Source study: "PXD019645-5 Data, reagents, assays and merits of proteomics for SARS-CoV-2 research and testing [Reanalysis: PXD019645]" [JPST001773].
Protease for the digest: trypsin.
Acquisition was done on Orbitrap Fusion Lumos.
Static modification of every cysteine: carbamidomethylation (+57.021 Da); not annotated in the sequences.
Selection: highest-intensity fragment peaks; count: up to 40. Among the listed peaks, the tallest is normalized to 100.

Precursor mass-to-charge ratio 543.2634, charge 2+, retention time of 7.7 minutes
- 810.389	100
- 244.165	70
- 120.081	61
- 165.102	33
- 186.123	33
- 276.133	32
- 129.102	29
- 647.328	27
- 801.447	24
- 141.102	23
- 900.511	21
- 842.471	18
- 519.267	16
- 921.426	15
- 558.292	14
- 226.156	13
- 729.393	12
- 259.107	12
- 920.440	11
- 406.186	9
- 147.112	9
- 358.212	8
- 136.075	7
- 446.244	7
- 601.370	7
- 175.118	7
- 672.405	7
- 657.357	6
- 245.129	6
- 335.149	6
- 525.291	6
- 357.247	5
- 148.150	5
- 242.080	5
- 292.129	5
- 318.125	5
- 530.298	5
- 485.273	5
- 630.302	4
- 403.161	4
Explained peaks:
  175.118 y1 +R
  335.149 y2 +C
  406.186 y3 +A
  519.267 y4 +L
  647.328 y5 +Q
  810.389 y6 +Y
  276.133 b2 +FQ
  318.125 y2-NH3
  630.302 y5-NH3
  921.426 y7-NH3
  259.107 b2-NH3
  292.129 internal-QY
  120.081 F immonium
  136.075 Y immonium
Candidates:
1. FQYQLACR, probability 99%
Molecular formula: C48H72N14O13S
Precursor error: -0.1 ppm
Intensity explained: 44%